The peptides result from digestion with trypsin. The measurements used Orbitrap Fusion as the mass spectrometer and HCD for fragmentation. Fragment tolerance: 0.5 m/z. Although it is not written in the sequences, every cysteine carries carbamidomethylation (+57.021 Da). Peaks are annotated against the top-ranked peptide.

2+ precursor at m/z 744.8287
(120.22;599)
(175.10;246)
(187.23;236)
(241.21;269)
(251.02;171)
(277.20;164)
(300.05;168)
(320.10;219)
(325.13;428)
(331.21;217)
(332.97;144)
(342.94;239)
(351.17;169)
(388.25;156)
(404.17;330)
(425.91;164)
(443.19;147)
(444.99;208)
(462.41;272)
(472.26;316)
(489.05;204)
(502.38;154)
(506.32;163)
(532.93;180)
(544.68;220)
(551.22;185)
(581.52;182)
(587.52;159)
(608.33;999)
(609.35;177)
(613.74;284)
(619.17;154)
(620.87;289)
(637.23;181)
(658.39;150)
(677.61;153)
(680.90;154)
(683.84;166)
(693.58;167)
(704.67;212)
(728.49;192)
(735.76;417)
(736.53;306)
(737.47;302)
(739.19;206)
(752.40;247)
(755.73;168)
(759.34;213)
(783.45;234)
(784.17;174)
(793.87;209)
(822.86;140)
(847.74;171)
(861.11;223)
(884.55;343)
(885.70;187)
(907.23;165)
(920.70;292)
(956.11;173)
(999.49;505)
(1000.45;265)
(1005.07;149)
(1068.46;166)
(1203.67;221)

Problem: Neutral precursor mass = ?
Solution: 1487.643 Da = 2 × (m/z − 1.00728).

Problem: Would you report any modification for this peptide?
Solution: The answer is no.

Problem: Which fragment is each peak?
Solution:
120.22 → imm F
175.10 → y1
325.13 → b6-H2O
342.94 → b6
404.17 → y3
472.26 → b7-H2O
551.22 → y4
608.33 → y5
609.35 → y5 M+1
735.76 → parent-H2O++
752.40 → b9
884.55 → y7
885.70 → y7 M+1
999.49 → y8
1000.45 → y8 M+1
1203.67 → y10

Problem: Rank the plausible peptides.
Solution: GGGGGGFDFEGFTQR - 99%

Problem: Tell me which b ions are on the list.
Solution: b6 and b9.